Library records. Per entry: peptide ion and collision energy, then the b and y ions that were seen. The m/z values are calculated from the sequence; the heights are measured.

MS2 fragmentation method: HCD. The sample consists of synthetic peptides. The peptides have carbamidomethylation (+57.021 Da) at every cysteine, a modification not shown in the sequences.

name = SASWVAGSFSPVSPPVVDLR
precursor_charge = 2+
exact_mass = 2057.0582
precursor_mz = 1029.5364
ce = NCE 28
mz,Relative intensity,Ion
159.076,2,b2
175.119,9,y1
246.108,3,b3
288.203,39,y2
403.230,11,y3
432.188,17,b4
502.298,8,y4
531.256,18,b5
602.293,12,b6
659.315,4,b7
698.420,6,y6
746.347,9,b8
795.472,81,y7
813.946,3,y16++
882.504,33,y8
893.415,5,b9
980.447,12,b10
1078.625,100,y10
1165.658,63,y11
1263.600,4,b13
1312.726,26,y12
1399.758,16,y13
1456.779,44,y14
1527.817,43,y15
1626.885,6,y16
$$$$

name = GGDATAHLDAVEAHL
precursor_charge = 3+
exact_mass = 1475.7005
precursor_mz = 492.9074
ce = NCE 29
mz,Relative intensity,Ion
115.050,60,b2
132.102,3,y1
230.077,70,b3
269.161,47,y2
284.658,5,y5++
301.114,9,b4
340.198,27,y3
402.162,4,b5
469.241,35,y4
502.762,65,y9++
538.280,46,y10++
568.309,17,y5
588.804,100,y11++
624.323,90,y12++
639.346,15,y6
681.836,68,y13++
710.347,3,y14++
754.373,38,y7
838.369,5,b9
867.457,36,y8
909.406,9,b10
1004.516,8,y9
1075.553,2,y10
$$$$

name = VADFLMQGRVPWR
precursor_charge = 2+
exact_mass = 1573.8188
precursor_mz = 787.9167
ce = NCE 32
mz,Relative intensity,Ion
171.113,4,b2
175.119,23,y1
286.140,16,b3
385.725,1,y6++
433.208,6,b4
449.754,2,y7++
458.251,18,y3
509.761,1,b9++
515.274,3,y8++
546.292,5,b5
557.319,7,y4
571.816,3,y9++
645.350,100,y10++
677.333,2,b6
702.864,8,y11++
738.382,2,y12++
862.413,1,b8
1018.514,9,b9
1029.541,3,y8
1117.582,10,b10
1400.714,9,b12
$$$$

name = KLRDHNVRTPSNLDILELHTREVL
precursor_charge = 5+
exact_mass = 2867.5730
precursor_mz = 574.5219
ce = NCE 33
mz,Relative intensity,Ion
132.102,100,y1
231.170,24,y2
242.186,3,b2
257.161,6,b4++
325.690,13,b5++
377.714,33,y6++
382.712,3,b6++
434.256,26,y7++
435.578,9,b11+++
473.592,12,b12+++
498.777,12,y8++
511.287,4,b13+++
513.314,12,b4
516.314,8,y4
549.629,42,b14+++
555.319,36,y9++
587.324,6,b15+++
611.861,25,y10++
617.362,45,y5
625.018,3,b16+++
652.863,17,b11++
669.372,33,y17+++
669.375,33,y11++
709.884,78,b12++
725.917,5,y12++
740.410,4,y19+++
754.421,39,y6
766.426,9,b13++
823.940,40,b14++
824.438,37,y21+++
867.505,14,y7
880.482,19,b15++
996.547,11,y8
1109.631,4,y9
$$$$

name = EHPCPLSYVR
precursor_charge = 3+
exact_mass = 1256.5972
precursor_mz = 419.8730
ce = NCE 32
mz,Relative intensity,Ion
175.119,35,y1
219.129,3,y3++
262.600,2,b4++
267.109,22,b2
274.187,13,y2
311.126,4,b5++
364.162,5,b3
367.713,1,y6++
437.251,18,y3
524.192,34,b4
524.283,100,y4
621.245,7,b5
637.367,13,y5
734.420,5,y6
$$$$

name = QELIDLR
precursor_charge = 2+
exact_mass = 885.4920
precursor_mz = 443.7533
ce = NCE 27
mz,Relative intensity,Ion
175.119,7,y1
258.108,8,b2
258.661,2,y4++
288.203,100,y2
315.203,6,y5++
371.193,3,b3
403.230,57,y3
484.277,1,b4
516.314,28,y4
599.304,1,b5
629.398,26,y5
712.388,1,b6
758.441,4,y6
$$$$

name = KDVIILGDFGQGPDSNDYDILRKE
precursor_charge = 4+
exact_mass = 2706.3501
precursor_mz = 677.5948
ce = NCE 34
mz,Relative intensity,Ion
148.060,15,y1
244.129,31,b2
273.174,2,y4++
276.155,21,y2
329.716,13,y5++
341.729,7,b6++
343.198,29,b3
370.239,3,b7++
387.229,2,y6++
427.753,2,b8++
432.257,35,y3
456.282,59,b4
468.761,14,y7++
488.904,32,y12+++
501.287,1,b9++
507.911,9,y13+++
526.275,6,y8++
529.798,2,b10++
545.341,38,y4
569.366,99,b5
583.296,9,y9++
622.338,3,b12++
626.812,34,y10++
658.425,36,y5
682.450,31,b6
684.326,22,y11++
732.852,61,y12++
739.471,7,b7
761.363,100,y13++
773.452,27,y6
825.392,4,y14++
853.903,24,y15++
854.498,47,b8
927.437,5,y16++
936.515,22,y7
984.950,1,y17++
1001.567,6,b9
1013.461,5,y18++
1051.542,12,y8
1058.588,5,b10
1165.585,4,y9
1186.647,1,b11
1252.617,3,y10
$$$$

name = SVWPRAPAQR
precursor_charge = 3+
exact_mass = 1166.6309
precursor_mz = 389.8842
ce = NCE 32
mz,Relative intensity,Ion
175.119,22,y1
187.108,8,b2
236.137,1,y4++
303.178,2,y2
349.706,6,y6++
398.233,76,y7++
471.267,11,y4
491.272,100,y8++
540.807,5,y9++
542.305,16,y5
697.378,1,b6
$$$$

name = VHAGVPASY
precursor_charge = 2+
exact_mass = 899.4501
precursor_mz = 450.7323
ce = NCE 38
mz,Relative intensity,Ion
182.081,100,y1
237.135,54,b2
269.113,37,y2
308.172,20,b3
340.150,2,y3
365.193,61,b4
437.203,2,y4
464.262,68,b5
593.293,2,y6
632.352,6,b7
719.383,2,b8
$$$$

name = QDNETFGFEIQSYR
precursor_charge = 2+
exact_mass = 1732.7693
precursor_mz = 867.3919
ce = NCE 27
mz,Relative intensity,Ion
175.119,7,y1
244.093,18,b2
338.182,7,y2
358.136,7,b3
425.214,23,y3
487.178,13,b4
553.273,30,y4
573.783,1,y9++
588.226,8,b5
624.306,2,y10++
666.357,24,y5
688.828,1,y11++
735.294,5,b6
745.849,1,y12++
792.316,2,b7
795.400,37,y6
939.384,2,b8
942.468,22,y7
999.489,100,y8
1068.427,2,b9
1146.558,60,y9
1181.511,2,b10
1247.605,39,y10
1309.570,1,b11
1376.648,7,y11
1490.691,7,y12
1605.718,1,y13
$$$$